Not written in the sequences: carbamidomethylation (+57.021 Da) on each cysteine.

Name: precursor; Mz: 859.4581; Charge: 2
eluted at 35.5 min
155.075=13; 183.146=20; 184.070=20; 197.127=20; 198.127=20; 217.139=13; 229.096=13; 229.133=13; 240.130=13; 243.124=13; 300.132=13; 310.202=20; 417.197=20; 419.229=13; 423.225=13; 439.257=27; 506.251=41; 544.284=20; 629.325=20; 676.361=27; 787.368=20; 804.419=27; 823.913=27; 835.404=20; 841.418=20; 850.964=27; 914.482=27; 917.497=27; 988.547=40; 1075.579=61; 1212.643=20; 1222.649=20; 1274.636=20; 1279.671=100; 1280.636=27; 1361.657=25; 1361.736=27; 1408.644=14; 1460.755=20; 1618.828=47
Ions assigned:
y(4) 419.229
y(5) 506.251
y(7) 676.361
y(8) 804.419
y(9) 917.497
y(10) 988.547
y(11) 1075.579
y(12) 1222.649
y(13) 1279.671
y(16) 1618.828
b(2) 197.127
b(4) 439.257
b(9) 914.482
b(12) 1212.643
Putative IDs:
  VPLEGFSALQGISGSQK (prob. 0.99)
Modified residues: none | Intensity explained: 50% | Bonds covered: 11 of 16 | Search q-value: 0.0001 | Measured neutral mass: 1716.902 Da | Residues whose order the peaks leave open: L3-E4, G11-I12, G14-K17

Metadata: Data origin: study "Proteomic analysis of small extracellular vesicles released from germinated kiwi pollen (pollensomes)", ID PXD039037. The origin of the sample is Actinidia chinensis. The sample: material: extracellular vesicles from pollen; treatment: germinated pollen; medium: germination medium (10% sucrose, boric acid, calcium nitrate). Proteolysis was carried out with trypsin. Acquisition was done on TripleTOF 6600.